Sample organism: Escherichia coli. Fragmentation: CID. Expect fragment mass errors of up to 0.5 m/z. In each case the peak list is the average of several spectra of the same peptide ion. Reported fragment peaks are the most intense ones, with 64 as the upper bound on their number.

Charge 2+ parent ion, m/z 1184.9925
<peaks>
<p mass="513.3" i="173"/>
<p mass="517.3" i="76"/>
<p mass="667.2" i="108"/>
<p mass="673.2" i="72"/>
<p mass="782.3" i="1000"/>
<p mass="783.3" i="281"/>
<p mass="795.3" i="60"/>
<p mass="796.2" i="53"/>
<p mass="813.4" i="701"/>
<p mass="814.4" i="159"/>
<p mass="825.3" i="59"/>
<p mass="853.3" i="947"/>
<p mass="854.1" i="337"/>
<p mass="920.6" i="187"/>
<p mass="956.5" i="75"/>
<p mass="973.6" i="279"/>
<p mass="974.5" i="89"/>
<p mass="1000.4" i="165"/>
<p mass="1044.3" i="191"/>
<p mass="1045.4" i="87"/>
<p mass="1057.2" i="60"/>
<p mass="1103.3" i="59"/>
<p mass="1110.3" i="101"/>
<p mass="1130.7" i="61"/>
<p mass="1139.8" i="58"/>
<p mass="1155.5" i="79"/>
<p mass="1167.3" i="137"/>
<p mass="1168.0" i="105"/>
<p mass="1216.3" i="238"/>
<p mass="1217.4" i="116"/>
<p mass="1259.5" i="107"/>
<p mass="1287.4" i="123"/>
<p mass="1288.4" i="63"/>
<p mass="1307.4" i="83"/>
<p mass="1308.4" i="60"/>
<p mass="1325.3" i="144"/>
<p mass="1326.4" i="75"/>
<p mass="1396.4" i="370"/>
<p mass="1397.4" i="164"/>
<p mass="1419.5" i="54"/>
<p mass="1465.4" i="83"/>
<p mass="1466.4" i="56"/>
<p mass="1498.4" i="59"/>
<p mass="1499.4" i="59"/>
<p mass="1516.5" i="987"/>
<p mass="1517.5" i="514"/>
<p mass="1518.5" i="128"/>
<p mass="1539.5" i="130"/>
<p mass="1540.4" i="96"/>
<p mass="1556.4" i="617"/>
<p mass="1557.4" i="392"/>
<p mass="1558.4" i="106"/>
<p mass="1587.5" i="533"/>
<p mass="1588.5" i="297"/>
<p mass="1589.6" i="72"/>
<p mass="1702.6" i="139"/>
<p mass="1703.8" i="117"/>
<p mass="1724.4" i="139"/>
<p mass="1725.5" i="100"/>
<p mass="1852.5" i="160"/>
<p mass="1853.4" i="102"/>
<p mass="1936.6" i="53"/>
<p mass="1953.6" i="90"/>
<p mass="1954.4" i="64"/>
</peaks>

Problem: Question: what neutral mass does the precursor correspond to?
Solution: Take the m/z, subtract 1.00728, multiply what remains by 2, and you get 2367.970 Da.

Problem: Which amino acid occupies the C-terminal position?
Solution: Lysine, K.

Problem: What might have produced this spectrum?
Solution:
* C[Pyro-carbamidomethyl]LLC[Carbamidomethyl]HDAPC[Carbamidomethyl]SQAC[Carbamidomethyl]PAQTDPGK | 99%

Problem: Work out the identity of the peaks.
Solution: 782.3 -> b6 | 1516.5 -> y14 | 853.3 -> b7 | 813.4 -> y8 | 1556.4 -> b13 | 1587.5 -> y15 | 1517.5 -> y14 13C | 1557.4 -> b13 13C | 1396.4 -> b12 | 1588.5 -> y15 13C | 783.3 -> b6 13C | 1044.3 -> y10 | 920.6 -> y17 2+ | 1000.4 -> y18 2+ | 1397.4 -> b12 13C | 1852.5 -> b16 | 814.4 -> y8 13C | 1325.3 -> b11 | 1724.4 -> b15 | 1702.6 -> y16 | 1539.5 -> b13-NH3 | 667.2 -> b5 | 1259.5 -> y12 | 1853.4 -> b16 13C | 1110.3 -> b9 | 1725.5 -> b15 13C | 1540.4 -> b13-NH3 13C | 1953.6 -> b17 | 1045.4 -> y10 13C | 1307.4 -> b11-H2O | 1155.5 -> y11-NH3 | 517.3 -> y5 | 1326.4 -> b11 13C | 1954.4 -> b17 13C | 795.3 -> y8-H2O | 1057.2 -> y19 2+ | 1499.4 -> y14-NH3 | 825.3 -> a7 | 1498.4 -> y14-H2O | 1419.5 -> y13 | 1936.6 -> b17-NH3

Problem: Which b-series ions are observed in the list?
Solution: b5, b6, b7, b9, b11, b12, b13, b15, b16 and b17.

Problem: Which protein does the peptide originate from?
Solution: NAD-dependent dihydropyrimidine dehydrogenase subunit PreT (preT, P76440), residues 26 to 46.